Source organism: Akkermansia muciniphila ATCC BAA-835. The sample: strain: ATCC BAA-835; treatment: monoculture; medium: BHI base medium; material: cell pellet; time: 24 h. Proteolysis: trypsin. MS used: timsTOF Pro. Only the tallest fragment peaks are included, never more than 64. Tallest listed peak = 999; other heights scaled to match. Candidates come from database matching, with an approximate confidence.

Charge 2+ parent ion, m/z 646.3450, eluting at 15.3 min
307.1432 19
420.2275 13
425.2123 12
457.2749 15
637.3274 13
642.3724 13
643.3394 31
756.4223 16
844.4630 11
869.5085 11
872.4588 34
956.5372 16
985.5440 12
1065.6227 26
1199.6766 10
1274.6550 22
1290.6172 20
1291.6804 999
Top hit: RVAAMLTELC[+57.0215]K
Certainty: 90%
Formula: C54H98N16O16S2
Monoisotopic mass: 1290.6788 Da
Share of listed intensity explained: 85%
Cleavages seen: 3 of 10
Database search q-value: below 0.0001
Observed mass: 1290.675 Da
Order not fixed by the main ion series: R1-L6, T7-E8, C10-K11
Identified fragments: 307.14 = y2; 420.23 = y3; 642.37 = b6; 872.46 = b8; 985.54 = b9; 844.46 = a8; 1291.68 = prec